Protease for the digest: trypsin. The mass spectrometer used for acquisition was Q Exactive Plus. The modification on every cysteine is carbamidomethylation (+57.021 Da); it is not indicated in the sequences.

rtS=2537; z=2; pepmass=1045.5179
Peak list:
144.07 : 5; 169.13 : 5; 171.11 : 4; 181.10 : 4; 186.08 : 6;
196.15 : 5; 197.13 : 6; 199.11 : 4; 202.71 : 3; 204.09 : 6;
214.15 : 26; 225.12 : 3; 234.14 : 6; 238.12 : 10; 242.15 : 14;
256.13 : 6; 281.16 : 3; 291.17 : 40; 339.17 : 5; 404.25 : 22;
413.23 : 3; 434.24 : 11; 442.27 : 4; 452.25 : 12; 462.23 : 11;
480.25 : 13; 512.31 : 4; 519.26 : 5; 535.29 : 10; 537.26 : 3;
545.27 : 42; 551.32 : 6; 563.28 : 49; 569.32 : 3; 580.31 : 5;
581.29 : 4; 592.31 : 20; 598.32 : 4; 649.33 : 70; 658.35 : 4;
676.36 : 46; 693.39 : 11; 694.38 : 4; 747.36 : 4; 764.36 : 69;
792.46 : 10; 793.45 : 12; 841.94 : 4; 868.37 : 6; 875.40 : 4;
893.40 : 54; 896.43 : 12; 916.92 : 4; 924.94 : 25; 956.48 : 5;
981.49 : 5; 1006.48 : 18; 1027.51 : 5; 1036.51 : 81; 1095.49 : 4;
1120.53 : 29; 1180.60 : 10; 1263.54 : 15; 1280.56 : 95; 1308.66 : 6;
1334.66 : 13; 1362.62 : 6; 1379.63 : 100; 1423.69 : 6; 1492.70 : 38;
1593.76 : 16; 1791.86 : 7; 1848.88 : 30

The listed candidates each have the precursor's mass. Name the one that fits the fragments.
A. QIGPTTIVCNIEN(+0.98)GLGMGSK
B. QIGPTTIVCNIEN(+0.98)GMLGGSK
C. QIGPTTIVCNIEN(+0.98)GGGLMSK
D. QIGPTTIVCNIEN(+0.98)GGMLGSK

D, that is, QIGPTTIVCNIEN(+0.98)GGMLGSK.

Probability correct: 99%
Peak labels: int IG = 171.11; int PT-H2O = 181.10; int PT = 199.11; a2 = 214.15; b2-NH3 = 225.12; y2 = 234.14; int GPT-H2O = 238.12; b2 = 242.15; int GPT = 256.13; b3-H2O = 281.16; y3 = 291.17; y4 = 404.25; b5-NH3 = 480.25; y5 = 535.29; b6-H2O = 580.31; b6-NH3 = 581.29; y6 = 592.31; b6 = 598.32; y7 = 649.33; b7-H2O = 693.39; b7-NH3 = 694.38; y8 = 764.36; b8-H2O = 792.46; b8-NH3 = 793.45; y9-H2O = 875.40; y9 = 893.40; y17++ = 896.43; y18++ = 924.94; y19++ = 981.49; y10 = 1006.48; precursor-H2O++ = 1036.51; y11 = 1120.53; b11-NH3 = 1180.60; y12-NH3 = 1263.54; y12 = 1280.56; b12-H2O = 1308.66; y13 = 1379.63; b13-H2O = 1423.69; y14 = 1492.70; y15 = 1593.76; y17 = 1791.86; y18 = 1848.88